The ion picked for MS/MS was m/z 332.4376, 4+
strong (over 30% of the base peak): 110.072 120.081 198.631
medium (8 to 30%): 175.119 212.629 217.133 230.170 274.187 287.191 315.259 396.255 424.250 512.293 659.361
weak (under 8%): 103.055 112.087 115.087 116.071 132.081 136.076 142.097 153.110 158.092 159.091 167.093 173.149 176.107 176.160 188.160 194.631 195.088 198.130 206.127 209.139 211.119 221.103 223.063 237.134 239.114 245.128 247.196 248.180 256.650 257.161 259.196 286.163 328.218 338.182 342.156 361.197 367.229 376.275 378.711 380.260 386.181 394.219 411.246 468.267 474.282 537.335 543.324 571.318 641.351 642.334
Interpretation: (+229.16)-GHFPFTHVR - confident, 99%
Elemental formula: C60[13C]4H92N17[15N]O13
Calculated monoisotopic mass: 1325.7196 Da
Matched intensity: 75%
Backbone bonds with an ion: 8 of 8
Taxon: Homo sapiens
Neutral mass: 1325.721 Da
Stretches of unproven order: none
Ion assignments: H immonium 110.072; R-NH3 immonium 112.087; F immonium 120.081; y_1-NH3 158.092; y_1 175.119; y_3(2+) 206.127; int(HV-CO) 209.139; int(TH-CO) 211.119; b_2(2+) 212.629; int(FP-CO) 217.133; int(TH-H2O) 221.103; whole tag 230.170; int(HV) 237.134; int(TH) 239.114; int(FP) 245.128; y_4(2+) 256.650; y_2-NH3 257.161; a_1 259.196; y_2 274.187; b_3(2+) 286.163; b_1 287.191; int(THV) 338.182; y_6(2+) 378.711; int(FTH) 386.181; y_3-NH3 394.219; a_2 396.255; y_3 411.246; b_2 424.250; y_4 512.293; a_3 543.324; b_3 571.318; y_5-H2O 641.351; y_5-NH3 642.334; y_5 659.361

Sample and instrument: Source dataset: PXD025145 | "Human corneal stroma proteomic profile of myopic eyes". Sample organism: Homo sapiens. Sample conditions: run type: fraction series; material: corneal stroma tissue (surgical lenticule); clinical group: myopia; tmt channels: low myopia (3 pools) and high myopia (3 pools); fraction: fraction 14. For digestion, trypsin was used. Instrument = Q Exactive; fragmentation = HCD.